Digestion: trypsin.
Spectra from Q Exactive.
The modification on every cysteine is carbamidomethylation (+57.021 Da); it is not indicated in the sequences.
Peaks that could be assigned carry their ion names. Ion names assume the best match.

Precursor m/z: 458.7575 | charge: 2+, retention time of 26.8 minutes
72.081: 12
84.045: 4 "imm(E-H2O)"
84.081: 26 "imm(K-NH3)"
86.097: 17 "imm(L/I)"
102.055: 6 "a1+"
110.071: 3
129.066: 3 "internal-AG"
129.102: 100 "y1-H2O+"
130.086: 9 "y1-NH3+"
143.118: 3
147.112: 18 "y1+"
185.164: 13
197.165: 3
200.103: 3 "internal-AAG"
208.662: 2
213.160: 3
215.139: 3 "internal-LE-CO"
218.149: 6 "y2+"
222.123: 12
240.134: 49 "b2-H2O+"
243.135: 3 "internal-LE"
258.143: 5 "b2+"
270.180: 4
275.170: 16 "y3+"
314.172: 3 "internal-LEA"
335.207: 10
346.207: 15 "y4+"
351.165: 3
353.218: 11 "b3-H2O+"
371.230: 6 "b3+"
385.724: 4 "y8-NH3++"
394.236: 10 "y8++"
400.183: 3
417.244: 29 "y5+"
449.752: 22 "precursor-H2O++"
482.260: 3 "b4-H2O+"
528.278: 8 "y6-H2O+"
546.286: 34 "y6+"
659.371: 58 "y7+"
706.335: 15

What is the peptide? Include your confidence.
EKLEAAGAK (99%)

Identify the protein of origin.
Large ribosomal subunit protein bL12 (rplL, A0A9R0NR79), residues 115 to 123.

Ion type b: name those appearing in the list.
b2 and b3.

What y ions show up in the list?
y1, y2, y3, y4, y5, y6, y7 and y8.

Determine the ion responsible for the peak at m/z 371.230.
The identity of the m/z 371.230 peak is b3+: the first 3 residues (EKL), charge 1+.